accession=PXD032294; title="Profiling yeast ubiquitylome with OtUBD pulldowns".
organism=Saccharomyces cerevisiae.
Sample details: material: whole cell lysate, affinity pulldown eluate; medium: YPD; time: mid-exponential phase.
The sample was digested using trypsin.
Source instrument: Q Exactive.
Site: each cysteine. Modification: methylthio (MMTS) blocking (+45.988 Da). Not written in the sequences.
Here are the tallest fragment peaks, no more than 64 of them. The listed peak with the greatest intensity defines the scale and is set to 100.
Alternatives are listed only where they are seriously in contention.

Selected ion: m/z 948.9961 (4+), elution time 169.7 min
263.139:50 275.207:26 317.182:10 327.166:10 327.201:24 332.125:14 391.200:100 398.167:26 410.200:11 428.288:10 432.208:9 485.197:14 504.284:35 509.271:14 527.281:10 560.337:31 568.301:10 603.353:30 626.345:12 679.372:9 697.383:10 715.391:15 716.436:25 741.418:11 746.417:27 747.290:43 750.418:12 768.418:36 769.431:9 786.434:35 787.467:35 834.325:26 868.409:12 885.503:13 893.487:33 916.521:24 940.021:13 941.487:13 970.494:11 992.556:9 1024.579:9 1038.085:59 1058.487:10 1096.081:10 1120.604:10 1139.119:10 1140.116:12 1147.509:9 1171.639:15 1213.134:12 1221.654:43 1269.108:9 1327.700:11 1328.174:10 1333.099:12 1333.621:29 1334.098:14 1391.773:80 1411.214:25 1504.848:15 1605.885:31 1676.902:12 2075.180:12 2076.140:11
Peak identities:
275.207,y2
327.166,b4-H2O
398.167,int PAGGD
432.208,b5
527.281,b6-H2O
560.337,y5
626.345,b7-H2O
697.383,b8-H2O
715.391,b8
746.417,y6
768.418,b9-H2O
786.434,b9
885.503,b10
893.487,y7
940.021,y17²⁺
992.556,y8
1038.085,y19²⁺
1120.604,y9
1139.119,y21²⁺
1221.654,y10
1391.773,y12
1411.214,y27²⁺
1504.848,y13
1605.885,y14
2075.180,y19
Peptide call: TGSVSIVAAVSPAGGDFSDPVTTATLGITQVFWGLDKK
Confidence: 90%
Molecular formula: C171H270N42O55; Intensity explained: 45%; Bond coverage: 18 of 37; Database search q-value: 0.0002; Species: Saccharomyces cerevisiae; Order taken from the database: T1-S5, I6-A8, P12-F17, S18-D19, P20-V21, T22-A24, G27-I28, G34-D36